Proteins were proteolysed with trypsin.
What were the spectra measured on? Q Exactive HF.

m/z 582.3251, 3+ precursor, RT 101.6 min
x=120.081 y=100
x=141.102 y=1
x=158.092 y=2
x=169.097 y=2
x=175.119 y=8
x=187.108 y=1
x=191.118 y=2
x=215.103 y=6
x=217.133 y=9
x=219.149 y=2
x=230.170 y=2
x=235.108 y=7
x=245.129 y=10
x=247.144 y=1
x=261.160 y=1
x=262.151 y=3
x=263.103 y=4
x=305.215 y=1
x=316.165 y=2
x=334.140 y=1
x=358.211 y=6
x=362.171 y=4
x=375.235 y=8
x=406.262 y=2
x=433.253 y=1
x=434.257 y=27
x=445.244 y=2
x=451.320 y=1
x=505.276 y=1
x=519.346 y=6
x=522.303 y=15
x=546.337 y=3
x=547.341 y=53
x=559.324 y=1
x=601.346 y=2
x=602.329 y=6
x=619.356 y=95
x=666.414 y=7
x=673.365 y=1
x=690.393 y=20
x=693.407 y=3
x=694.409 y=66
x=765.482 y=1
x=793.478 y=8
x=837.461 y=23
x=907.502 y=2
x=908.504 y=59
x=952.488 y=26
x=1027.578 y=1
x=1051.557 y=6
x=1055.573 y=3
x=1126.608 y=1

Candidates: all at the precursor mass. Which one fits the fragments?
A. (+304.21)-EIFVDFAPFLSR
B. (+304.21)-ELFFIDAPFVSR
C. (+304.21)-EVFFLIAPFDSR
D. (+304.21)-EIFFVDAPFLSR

It's A: (+304.21)-EIFVDFAPFLSR. Series b and y, matched ions: 16 for A, 6 for B, 3 for C and 12 for D.

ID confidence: 99%
Marked peaks:
120.08: immonium F
141.10: AP-CO internal
158.09: y1-NH3
169.10: AP internal
175.12: y1
187.11: VD-CO internal
215.10: VD internal
217.13: PF-CO internal
219.15: FV-CO internal
235.11: DF-CO internal
245.13: PF internal
247.14: FV internal
261.16: IF internal
262.15: y2
263.10: DF internal
305.22: cleaved tag
316.17: FAP internal
334.14: DFA internal
358.21: y3-NH3
362.17: FVD internal
375.24: y3
406.26: a1
434.26: b1
445.24: PFLS internal
505.28: y4-NH3
519.35: a2
522.30: y4
547.34: b2
601.35: y5-H2O
602.33: y5-NH3
619.36: y5
666.41: a3
673.37: y6-NH3
690.39: y6
694.41: b3
765.48: a4
793.48: b4
837.46: y7
908.50: b5
952.49: y8
1027.58: a6
1051.56: y9
1055.57: b6
1126.61: b7